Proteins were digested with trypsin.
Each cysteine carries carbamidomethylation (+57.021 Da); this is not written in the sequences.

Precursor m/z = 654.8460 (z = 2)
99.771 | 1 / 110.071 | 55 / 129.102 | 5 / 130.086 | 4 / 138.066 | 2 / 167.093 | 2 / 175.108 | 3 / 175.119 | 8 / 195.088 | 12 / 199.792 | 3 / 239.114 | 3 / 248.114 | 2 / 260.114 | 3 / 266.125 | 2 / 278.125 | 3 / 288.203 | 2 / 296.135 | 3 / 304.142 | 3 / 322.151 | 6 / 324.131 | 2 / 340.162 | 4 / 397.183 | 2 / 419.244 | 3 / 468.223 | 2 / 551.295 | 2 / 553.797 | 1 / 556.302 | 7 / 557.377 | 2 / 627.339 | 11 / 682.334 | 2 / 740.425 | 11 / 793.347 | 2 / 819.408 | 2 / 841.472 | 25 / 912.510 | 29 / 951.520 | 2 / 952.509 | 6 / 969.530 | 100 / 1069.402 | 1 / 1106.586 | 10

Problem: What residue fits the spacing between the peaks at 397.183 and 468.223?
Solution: Delta = 71.040; match: alanine (A) (residue mass 71.037).

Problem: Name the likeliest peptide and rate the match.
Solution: TTHGATLAHMIR - 99%

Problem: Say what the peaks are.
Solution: 110.071 -> immonium H, 167.093 -> int. HG-CO, 175.108 -> a2, 175.119 -> y1, 195.088 -> int. HG, 239.114 -> int. TH, 266.125 -> int. HGA, 278.125 -> int. THG-H2O, 288.203 -> y2, 296.135 -> int. THG, 322.151 -> b3-H2O, 340.162 -> b3, 397.183 -> b4, 419.244 -> y3, 468.223 -> b5, 553.797 -> y10++, 556.302 -> y4, 627.339 -> y5, 740.425 -> y6, 841.472 -> y7, 912.510 -> y8, 951.520 -> y9-H2O, 952.509 -> y9-NH3, 969.530 -> y9, 1106.586 -> y10

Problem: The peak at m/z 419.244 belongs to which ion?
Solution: m/z: 419.244 | Ion: y3 | Description: the last 3 residues (MIR), charge 1+

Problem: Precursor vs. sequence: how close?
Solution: The computed m/z is 654.8457; the error is therefore +0.5 ppm.